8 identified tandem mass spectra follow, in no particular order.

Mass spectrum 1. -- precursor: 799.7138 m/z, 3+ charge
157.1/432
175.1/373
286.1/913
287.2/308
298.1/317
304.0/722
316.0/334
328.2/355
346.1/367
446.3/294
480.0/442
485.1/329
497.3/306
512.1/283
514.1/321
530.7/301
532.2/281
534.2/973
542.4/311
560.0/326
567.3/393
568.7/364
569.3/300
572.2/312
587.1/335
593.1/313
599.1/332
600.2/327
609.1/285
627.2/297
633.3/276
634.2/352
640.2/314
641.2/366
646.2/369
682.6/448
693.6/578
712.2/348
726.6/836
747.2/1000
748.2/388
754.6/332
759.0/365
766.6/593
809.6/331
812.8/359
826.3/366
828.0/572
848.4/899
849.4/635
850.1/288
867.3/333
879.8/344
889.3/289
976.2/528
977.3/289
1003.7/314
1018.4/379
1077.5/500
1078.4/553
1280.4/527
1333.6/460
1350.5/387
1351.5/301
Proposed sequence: SSEVSVDETLATTTQTNVETER, probability 90%
Fragment matches: 175.1 is y1, 534.2 is y4, 633.3 is y5, 747.2 is y6, 848.4 is y7, 976.2 is y8, 1077.5 is y9, 640.2 is y11^2+, 1350.5 is y12, 560.0 is b11^2+, 826.3 is b16^2+, 304.0 is y2 or b3, 748.2 is y6 M+1, 849.4 is y7 M+1, 977.3 is y8 M+1, 1351.5 is y12 M+1

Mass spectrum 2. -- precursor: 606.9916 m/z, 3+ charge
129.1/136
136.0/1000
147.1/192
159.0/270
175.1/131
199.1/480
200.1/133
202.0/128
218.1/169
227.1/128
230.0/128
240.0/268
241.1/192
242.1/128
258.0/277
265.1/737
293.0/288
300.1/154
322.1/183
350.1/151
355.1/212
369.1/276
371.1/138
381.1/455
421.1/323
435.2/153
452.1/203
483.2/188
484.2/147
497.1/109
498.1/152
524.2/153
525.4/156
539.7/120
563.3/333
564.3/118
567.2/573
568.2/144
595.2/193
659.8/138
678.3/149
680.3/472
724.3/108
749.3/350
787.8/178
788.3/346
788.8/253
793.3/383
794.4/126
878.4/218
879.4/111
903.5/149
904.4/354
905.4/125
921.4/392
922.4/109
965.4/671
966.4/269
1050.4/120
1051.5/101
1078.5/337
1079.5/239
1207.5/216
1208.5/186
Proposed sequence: LLQEQELSEADKIFR, probability 99%
Fragment matches: 175.1 is y1, 322.1 is y2, 435.2 is y3, 218.1 is y3^2+, 563.3 is y4, 678.3 is y5, 749.3 is y6, 878.4 is y7, 965.4 is y8, 483.2 is y8^2+, 1078.5 is y9, 539.7 is y9^2+, 1207.5 is y10, 227.1 is b2, 355.1 is b3, 787.8 is y13-H2O^2+, 199.1 is a2, 595.2 is b5-NH3 or y10-H2O^2+, 564.3 is y4 M+1, 879.4 is y7 M+1, 966.4 is y8 M+1, 1079.5 is y9 M+1, 1208.5 is y10 M+1

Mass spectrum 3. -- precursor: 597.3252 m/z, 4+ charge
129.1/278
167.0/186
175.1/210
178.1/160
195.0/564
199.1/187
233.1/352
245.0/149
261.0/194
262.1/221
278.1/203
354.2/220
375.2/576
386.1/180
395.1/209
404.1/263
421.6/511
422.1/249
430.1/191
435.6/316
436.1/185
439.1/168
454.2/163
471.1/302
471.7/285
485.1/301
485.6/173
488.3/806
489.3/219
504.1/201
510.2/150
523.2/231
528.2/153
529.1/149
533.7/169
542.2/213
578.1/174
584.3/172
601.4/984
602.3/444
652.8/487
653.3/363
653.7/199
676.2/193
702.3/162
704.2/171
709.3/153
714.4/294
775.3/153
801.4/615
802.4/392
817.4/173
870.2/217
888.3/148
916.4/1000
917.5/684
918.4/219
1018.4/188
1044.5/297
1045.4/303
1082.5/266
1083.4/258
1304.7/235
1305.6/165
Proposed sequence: GHGEKDM(ox)VVIPYKDSLLLLSR, probability 99%
Fragment matches: 175.1 is y1, 262.1 is y2, 375.2 is y3, 488.3 is y4, 601.4 is y5, 714.4 is y6, 801.4 is y7, 916.4 is y8, 1044.5 is y9, 1304.7 is y11, 652.8 is y11^2+, 195.0 is b2, 386.1 is b7^2+, 870.2 is b8, 485.1 is b9^2+, 1082.5 is b10, 542.2 is b10^2+, 245.0 is y2-NH3, 584.3 is y5-NH3, 167.0 is a2, 435.6 is b8^2+ or y11^3+, 709.3 is y12^2+ or b19^3+, 489.3 is y4 M+1, 602.3 is y5 M+1, 802.4 is y7 M+1, 917.5 is y8 M+1, 1305.6 is y11 M+1

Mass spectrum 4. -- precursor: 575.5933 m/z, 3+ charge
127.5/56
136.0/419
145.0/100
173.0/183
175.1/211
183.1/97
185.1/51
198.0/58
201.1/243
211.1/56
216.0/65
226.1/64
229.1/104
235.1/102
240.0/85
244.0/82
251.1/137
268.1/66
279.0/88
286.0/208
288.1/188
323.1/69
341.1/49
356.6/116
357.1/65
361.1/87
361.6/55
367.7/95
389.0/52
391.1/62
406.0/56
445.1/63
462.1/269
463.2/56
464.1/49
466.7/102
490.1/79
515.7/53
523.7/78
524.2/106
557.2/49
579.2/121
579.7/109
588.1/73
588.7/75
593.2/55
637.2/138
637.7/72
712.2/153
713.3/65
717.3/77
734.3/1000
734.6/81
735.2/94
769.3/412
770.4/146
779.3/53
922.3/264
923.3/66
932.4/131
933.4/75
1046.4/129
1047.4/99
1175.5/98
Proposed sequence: DGDYVENYGHITWR, probability 99%
Fragment matches: 175.1 is y1, 361.1 is y2, 462.1 is y3, 712.2 is y5, 356.6 is y5^2+, 769.3 is y6, 932.4 is y7, 466.7 is y7^2+, 1046.4 is y8, 524.2 is y8^2+, 1175.5 is y9, 588.7 is y9^2+, 637.7 is y10^2+, 173.0 is b2, 445.1 is y3-NH3, 557.2 is y4-H2O, 579.2 is y9-H2O^2+, 288.1 is b3 or y4^2+, 136.0 is imm. Y, 463.2 is y3 M+1, 713.3 is y5 M+1, 770.4 is y6 M+1, 933.4 is y7 M+1, 1047.4 is y8 M+1

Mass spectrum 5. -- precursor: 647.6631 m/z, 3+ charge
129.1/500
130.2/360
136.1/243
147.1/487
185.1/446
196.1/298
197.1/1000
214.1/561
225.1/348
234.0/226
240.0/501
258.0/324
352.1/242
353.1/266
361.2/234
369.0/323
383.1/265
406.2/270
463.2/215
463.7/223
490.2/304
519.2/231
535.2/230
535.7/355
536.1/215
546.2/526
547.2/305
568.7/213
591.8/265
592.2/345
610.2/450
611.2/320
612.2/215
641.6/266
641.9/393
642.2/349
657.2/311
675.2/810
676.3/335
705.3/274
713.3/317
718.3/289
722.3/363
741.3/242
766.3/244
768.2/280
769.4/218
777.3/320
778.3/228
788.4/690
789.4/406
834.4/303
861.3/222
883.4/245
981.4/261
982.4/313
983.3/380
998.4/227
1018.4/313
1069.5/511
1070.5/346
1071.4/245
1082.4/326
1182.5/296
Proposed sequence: QLEQEMLSGHIEGQTLK, probability 99%
Fragment matches: 147.1 is y1, 361.2 is y3, 546.2 is y5, 675.2 is y6, 788.4 is y7, 463.7 is y8^2+, 982.4 is y9, 1069.5 is y10, 535.7 is y10^2+, 1182.5 is y11, 592.2 is y11^2+, 657.2 is y12^2+, 722.3 is y13^2+, 129.1 is y1-H2O, 225.1 is b2-NH3, 353.1 is b3-H2O, 610.2 is b5-H2O, 741.3 is b6-H2O, 998.4 is b9-H2O, 214.1 is a2, 568.7 is b10-NH3^2+ or b10-H2O^2+, 718.3 is b13-NH3^2+ or b13-H2O^2+, 641.9 is precursor-H2O^3+, 676.3 is y6 M+1, 789.4 is y7 M+1, 1070.5 is y10 M+1

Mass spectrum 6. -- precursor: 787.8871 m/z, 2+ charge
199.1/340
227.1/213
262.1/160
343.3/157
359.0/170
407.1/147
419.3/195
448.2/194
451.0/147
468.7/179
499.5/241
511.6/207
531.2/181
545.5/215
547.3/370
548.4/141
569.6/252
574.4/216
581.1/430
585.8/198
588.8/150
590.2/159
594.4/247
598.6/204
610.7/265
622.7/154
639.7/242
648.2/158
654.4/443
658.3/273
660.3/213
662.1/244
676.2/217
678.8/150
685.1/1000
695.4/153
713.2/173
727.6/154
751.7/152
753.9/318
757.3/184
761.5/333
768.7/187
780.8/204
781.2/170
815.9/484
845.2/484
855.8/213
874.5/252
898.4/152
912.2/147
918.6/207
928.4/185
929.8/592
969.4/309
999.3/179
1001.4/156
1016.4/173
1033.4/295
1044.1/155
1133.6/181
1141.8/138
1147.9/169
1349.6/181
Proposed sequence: ILSQTNEEIEENR, probability 90%
Fragment matches: 547.3 is y4, 660.3 is y5, 918.6 is y7, 1133.6 is y9, 227.1 is b2, 898.4 is b8-NH3, 199.1 is a2, 548.4 is y4 M+1

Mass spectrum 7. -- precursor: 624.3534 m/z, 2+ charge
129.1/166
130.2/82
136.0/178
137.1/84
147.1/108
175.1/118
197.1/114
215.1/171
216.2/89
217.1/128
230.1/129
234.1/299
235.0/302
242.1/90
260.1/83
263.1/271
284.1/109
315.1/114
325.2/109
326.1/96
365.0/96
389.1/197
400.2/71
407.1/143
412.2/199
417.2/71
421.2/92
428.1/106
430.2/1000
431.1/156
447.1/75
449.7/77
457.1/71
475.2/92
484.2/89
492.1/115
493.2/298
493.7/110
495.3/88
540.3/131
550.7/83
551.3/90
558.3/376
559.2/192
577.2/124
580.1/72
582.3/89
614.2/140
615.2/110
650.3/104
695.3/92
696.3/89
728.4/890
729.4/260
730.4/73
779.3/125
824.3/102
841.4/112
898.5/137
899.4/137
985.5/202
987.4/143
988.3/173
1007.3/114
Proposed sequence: FDSGIGIKPVSK, probability 99%
Fragment matches: 147.1 is y1, 234.1 is y2, 430.2 is y4, 558.3 is y5, 728.4 is y7, 841.4 is y8, 421.2 is y8^2+, 898.5 is y9, 449.7 is y9^2+, 985.5 is y10, 493.2 is y10^2+, 550.7 is y11^2+, 263.1 is b2, 407.1 is b4, 577.2 is b6, 129.1 is y1-H2O, 217.1 is y2-NH3, 315.1 is y3-H2O, 540.3 is y5-H2O, 389.1 is b4-H2O, 235.0 is a2, 492.1 is a5, 412.2 is y4-H2O or y8-H2O^2+, 431.1 is y4 M+1, 729.4 is y7 M+1

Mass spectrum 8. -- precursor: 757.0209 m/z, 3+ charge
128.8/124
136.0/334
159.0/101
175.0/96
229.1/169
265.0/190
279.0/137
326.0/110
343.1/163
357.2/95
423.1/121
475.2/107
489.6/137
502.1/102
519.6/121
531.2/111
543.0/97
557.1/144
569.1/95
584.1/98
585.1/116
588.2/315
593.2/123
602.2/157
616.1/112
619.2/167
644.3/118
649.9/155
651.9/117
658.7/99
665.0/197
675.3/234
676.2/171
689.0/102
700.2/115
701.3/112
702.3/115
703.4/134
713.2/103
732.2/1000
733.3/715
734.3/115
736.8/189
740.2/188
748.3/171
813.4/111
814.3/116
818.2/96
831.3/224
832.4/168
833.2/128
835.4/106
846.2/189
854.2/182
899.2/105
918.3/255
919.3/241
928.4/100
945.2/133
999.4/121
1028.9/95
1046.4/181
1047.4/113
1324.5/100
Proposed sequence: NNNFEVQVDYQSVGSGAGVER, probability 99%
Fragment matches: 175.0 is y1, 531.2 is y5, 588.2 is y6, 675.3 is y7, 732.2 is y8, 831.3 is y9, 918.3 is y10, 1046.4 is y11, 1324.5 is y13, 229.1 is b2, 343.1 is b3, 619.2 is b5, 846.2 is b7, 814.3 is y9-NH3, 703.4 is y14-H2O^2+, 326.0 is b3-NH3, 602.2 is b5-NH3, 700.2 is b6-H2O, 928.4 is b8-NH3, 136.0 is imm. Y, 1047.4 is y11 M+1

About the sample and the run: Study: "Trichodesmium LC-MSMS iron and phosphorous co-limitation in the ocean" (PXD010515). Material from Trichodesmium erythraeum IMS101 was analysed. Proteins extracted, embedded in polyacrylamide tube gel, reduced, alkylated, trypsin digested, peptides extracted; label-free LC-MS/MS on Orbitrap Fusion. Experimental condition: strain: IMS101. Enzyme used for proteolysis: trypsin. The data come from Orbitrap Fusion. MS2 resolution: low (0.5 m/z tolerance).